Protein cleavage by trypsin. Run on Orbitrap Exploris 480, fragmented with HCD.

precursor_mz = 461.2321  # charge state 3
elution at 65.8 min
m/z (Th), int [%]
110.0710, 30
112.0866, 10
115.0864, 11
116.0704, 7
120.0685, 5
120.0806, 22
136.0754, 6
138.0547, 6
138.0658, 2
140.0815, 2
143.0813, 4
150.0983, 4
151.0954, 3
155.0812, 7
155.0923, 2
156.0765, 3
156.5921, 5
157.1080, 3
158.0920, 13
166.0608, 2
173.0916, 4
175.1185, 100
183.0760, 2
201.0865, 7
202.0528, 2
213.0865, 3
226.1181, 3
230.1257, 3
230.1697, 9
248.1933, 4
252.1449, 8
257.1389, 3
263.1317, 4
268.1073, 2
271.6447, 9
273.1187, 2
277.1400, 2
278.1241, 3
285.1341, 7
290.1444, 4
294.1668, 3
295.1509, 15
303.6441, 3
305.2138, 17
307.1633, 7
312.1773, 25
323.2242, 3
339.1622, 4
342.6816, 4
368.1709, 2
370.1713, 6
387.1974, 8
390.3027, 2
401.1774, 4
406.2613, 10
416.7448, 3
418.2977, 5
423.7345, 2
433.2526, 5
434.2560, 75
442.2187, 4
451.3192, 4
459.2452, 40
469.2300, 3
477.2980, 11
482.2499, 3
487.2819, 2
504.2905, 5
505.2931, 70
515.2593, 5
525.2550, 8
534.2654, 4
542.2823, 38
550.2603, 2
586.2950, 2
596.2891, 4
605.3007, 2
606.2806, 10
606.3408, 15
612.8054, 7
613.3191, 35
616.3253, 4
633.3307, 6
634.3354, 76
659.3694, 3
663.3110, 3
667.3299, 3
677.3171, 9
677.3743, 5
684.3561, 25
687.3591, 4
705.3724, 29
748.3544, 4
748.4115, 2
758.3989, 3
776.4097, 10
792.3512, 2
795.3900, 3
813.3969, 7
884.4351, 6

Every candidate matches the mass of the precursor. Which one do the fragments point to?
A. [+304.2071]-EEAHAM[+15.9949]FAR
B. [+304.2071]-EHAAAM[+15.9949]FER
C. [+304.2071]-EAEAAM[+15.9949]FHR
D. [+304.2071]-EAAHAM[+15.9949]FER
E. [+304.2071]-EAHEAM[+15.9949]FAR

Best fit: C

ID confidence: 0.99
Fragment ions:
175.1185	y1
634.3354	b3
434.2560	b1
505.2931	b2
459.2452	y3
542.2823	y4-CH4SO
613.3191	y5-CH4SO
110.0710	imm H
705.3724	b4
684.3561	y6-CH4SO
312.1773	y2
120.0806	imm F
305.2138	whole tag
295.1509	y2-NH3
606.3408	a3
158.0920	y1-NH3
115.0864	AA-CO internal
477.2980	a2
606.2806	y4
776.4097	b5
406.2613	a1
112.0866	imm R-NH3
677.3171	y5
271.6447	y4-CH4SO²⁺
813.3969	y7-CH4SO
285.1341	FH internal
201.0865	AE internal
307.1633	y5-CH4SO²⁺
884.4351	y8-CH4SO
677.3743	a4
156.5921	y2²⁺
442.2187	y3-NH3
748.3544	y6
616.3253	b3-H2O
687.3591	b4-H2O
339.1622	y5²⁺
173.0916	AE-CO internal
143.0813	AA internal
257.1389	FH-CO internal
303.6441	y4²⁺
758.3989	b5-H2O
157.1080	y1-H2O
294.1668	y2-H2O
230.1257	y3²⁺
487.2819	b2-H2O
748.4115	a5
183.0760	AE-H2O internal